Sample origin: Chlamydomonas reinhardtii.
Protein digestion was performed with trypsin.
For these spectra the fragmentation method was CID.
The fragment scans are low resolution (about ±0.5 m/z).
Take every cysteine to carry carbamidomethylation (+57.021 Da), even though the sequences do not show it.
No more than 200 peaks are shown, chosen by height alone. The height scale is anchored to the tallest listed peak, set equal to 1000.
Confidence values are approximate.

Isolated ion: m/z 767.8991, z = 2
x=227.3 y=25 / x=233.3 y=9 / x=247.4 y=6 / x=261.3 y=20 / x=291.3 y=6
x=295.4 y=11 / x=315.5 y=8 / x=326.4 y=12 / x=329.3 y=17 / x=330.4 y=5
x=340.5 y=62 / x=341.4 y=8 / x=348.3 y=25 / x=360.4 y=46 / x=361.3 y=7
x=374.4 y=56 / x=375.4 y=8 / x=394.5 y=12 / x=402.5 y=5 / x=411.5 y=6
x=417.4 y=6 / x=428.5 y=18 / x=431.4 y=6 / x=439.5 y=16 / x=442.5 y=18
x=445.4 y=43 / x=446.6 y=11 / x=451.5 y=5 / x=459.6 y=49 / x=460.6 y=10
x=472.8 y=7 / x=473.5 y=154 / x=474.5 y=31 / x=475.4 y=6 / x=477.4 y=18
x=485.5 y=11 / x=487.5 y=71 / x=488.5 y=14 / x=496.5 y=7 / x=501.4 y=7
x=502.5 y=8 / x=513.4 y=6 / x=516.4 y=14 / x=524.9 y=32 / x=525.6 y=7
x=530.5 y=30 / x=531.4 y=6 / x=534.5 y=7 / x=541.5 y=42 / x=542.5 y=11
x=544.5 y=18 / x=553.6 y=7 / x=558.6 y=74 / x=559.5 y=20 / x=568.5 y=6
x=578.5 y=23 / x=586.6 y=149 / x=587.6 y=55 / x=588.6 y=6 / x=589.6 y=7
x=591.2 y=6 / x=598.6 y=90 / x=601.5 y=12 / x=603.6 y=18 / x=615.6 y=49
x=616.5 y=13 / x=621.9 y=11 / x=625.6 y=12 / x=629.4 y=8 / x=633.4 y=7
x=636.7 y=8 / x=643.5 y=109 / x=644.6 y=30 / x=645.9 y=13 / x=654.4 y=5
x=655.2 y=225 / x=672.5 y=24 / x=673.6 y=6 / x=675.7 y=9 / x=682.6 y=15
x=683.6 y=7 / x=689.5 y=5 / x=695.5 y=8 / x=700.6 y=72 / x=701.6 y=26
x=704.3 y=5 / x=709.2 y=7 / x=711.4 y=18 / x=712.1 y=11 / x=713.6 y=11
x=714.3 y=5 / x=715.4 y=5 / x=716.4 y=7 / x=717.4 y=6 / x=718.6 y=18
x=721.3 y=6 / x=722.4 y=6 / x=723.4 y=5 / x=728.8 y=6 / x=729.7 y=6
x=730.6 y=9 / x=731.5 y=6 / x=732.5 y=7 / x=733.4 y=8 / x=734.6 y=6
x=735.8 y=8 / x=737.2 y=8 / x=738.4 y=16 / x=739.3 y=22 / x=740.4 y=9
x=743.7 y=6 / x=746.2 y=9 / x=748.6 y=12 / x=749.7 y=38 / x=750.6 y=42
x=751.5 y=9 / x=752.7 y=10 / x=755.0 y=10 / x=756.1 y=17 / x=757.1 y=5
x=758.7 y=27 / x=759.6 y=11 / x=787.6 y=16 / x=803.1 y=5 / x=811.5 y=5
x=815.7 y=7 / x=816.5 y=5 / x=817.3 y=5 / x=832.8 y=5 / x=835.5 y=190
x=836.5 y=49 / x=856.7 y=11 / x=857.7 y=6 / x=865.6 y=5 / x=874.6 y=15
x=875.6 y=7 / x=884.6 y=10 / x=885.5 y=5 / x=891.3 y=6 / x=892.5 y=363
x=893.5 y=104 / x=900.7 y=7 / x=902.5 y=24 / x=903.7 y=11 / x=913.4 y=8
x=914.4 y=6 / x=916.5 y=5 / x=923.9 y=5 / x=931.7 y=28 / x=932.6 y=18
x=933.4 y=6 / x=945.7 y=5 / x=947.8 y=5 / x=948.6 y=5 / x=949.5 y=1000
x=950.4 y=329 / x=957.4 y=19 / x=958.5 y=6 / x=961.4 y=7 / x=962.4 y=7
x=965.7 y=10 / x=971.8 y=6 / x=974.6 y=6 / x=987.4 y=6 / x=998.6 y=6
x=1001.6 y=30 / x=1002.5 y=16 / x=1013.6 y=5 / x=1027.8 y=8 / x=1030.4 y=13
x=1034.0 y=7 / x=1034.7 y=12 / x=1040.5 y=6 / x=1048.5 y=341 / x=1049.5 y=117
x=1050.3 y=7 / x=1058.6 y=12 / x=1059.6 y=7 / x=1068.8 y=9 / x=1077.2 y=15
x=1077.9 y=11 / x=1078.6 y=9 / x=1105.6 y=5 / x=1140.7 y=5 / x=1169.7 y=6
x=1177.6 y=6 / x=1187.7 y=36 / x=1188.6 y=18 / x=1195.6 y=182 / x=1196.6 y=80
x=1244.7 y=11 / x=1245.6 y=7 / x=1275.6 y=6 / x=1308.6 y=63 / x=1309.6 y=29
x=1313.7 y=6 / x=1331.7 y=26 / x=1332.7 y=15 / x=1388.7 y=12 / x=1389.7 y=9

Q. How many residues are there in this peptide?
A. It contains 15 residues.

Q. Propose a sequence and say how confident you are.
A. ILLFVGGPCTEGSGK
Estimated probability: 99%

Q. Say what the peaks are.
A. 227.3 b2; 340.5 b3; 348.3 y4; 459.6 a4; 487.5 b4; 488.5 b4 isotope; 524.9 y11^2; 558.6 a5; 578.5 y6; 586.6 b5; 587.6 b5 isotope; 598.6 y12^2; 615.6 a6; 643.5 b6; 644.6 b6 isotope; 655.2 y13^2; 672.5 a7; 700.6 b7; 701.6 b7 isotope; 835.5 y8; 836.5 y8 isotope; 892.5 y9; 893.5 y9 isotope; 949.5 y10; 950.4 y10 isotope; 1048.5 y11; 1049.5 y11 isotope; 1187.7 b11; 1188.6 b11 isotope; 1195.6 y12; 1196.6 y12 isotope; 1308.6 y13; 1309.6 y13 isotope; 1331.7 b13; 1332.7 b13 isotope

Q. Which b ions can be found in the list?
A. b2, b3, b4, b5, b6, b7, b11 and b13.

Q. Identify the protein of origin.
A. Protein transport protein SEC23 (CHLRE_03g180850v5, A8JH39), residues 285 to 299.

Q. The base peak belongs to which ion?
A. What appears at m/z 949.5 is y10, namely the last 10 residues (GGPCTEGSGK), charge 1+.

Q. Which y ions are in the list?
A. y4, y6, y8, y9, y10, y11, y12 and y13.